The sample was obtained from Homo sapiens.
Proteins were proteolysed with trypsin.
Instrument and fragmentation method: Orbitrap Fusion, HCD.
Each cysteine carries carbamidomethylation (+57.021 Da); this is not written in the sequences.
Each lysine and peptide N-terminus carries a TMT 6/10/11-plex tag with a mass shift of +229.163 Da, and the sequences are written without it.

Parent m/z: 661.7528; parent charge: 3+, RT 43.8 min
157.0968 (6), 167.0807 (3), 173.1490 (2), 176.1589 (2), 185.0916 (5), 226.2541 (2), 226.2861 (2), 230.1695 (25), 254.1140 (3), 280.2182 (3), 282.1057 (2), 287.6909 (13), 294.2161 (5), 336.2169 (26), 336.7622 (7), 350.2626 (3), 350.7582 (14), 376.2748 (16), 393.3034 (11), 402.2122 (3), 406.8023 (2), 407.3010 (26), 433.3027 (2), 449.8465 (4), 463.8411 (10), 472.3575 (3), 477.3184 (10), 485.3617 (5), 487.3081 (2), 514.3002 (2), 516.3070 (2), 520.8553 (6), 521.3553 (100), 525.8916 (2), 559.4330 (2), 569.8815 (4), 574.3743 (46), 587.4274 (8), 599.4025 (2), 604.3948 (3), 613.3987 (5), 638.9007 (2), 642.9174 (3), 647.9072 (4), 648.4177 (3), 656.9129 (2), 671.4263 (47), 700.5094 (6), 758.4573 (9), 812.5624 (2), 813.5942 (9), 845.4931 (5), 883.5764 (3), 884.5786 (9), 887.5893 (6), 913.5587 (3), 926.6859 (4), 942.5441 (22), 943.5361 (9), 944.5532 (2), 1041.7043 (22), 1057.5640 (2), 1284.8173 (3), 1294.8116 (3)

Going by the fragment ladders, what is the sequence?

The neutral mass calculated from the precursor m/z 661.7528 and charge 3+ is 1982.237 Da.

y series from the C-terminal end, starting value H2O + H+ (19.018):
y1 376.2748: +357.2570 = K(+229.16)
y2 477.3184: +101.0436 = T
y3 574.3743: +97.0559 = P
y4 671.4263: +97.0520 = P
y5 758.4573: +87.0310 = S
y6 845.4931: +87.0358 = S
y7 942.5441: +97.0510 = P
y8 1057.5640: +115.0199 = D
Step from the last y ion to MH+: 925.68 = a gap (residues unknown)

b series, N-terminal residue first, counted from a proton (1.007):
b1 587.4274: +586.4201 = K(+229.16) with the terminal +229.16
b2 700.5094: +113.0820 = L/I
b3 813.5942: +113.0848 = L/I
b5 1041.7043: +228.1101 = a gap, perhaps D + L/I, or E + V, or M + P

From b 813.5942, y 1057.5640 and the neutral mass: 113.09 = L/I

The peptide matched here is KLLLDPSSPPTK; its mass is calculated as 1982.238 Da. Caveat: nothing in these steps tells L from I.

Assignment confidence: 99%
Fragment annotation: y1 376.2748, y2 477.3184, y3 574.3743, y3++ 287.6909, y4 671.4263, y4++ 336.2169, y5 758.4573, y6 845.4931, y7 942.5441, y8 1057.5640, b1 587.4274, b1++ 294.2161, b2 700.5094, b2++ 350.7582, b3 813.5942, b3++ 407.3010, b4++ 463.8411, b5 1041.7043, b5++ 521.3553, b6++ 569.8815, b7++ 613.3987, b8++ 656.9129, b7-H2O++ 604.3948, b8-H2O 1294.8116, b8-H2O++ 647.9072, a1 559.4330, int PS-CO 157.0968, int PS-H2O 167.0807, int PS 185.0916, tag ion 230.1695